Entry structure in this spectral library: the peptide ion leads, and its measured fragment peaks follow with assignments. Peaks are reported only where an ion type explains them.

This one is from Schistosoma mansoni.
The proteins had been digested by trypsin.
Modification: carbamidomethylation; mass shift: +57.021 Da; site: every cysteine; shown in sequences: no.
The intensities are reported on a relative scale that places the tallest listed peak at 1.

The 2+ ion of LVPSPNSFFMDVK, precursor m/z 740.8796
120.081 : 0.60 (immonium F)
129.102 : 0.48 (y1-H2O)
130.086 : 0.25 (y1-NH3)
147.113 : 0.45 (y1)
157.097 : 0.70 (int(PS-CO))
185.092 : 0.48 (int(PS))
185.165 : 0.73 (a2)
212.103 : 0.35 (int(PN))
213.159 : 0.15 (b2)
246.181 : 0.60 (y2)
281.124 : 0.11 (int(SPN-H2O))
299.135 : 0.19 (int(SPN))
361.208 : 0.12 (y3)
394.143 : 0.16 (int(FMD))
446.203 : 0.10 (int(PNSF))
492.249 : 0.21 (y4)
639.317 : 0.39 (y5)
786.385 : 0.22 (y6)
873.413 : 0.51 (y7)
970.439 : 0.11 (y8-NH3)
987.458 : 0.24 (y8)
1067.488 : 0.15 (y9-NH3)
1084.511 : 1.00 (y9)
1171.543 : 0.27 (y10)
Confidence: very strong, 99%

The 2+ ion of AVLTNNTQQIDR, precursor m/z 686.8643
112.087 : 0.10 (immonium R-NH3)
143.118 : 0.77 (a2)
171.112 : 0.64 (b2)
175.119 : 1.00 (y1)
187.144 : 0.17 (int(LT-CO))
215.139 : 0.21 (int(LT))
216.097 : 0.13 (int(TN))
290.145 : 0.18 (y2)
403.229 : 0.10 (y3)
531.287 : 0.21 (y4)
659.345 : 0.19 (y5)
742.380 : 0.13 (y6-H2O)
760.393 : 0.28 (y6)
857.406 : 0.11 (y7-NH3)
874.438 : 0.39 (y7)
971.449 : 0.16 (y8-NH3)
988.473 : 0.25 (y8)
1072.493 : 0.16 (y9-NH3)
1089.529 : 0.50 (y9)
1202.601 : 0.17 (y10)
Confidence: very strong, 99%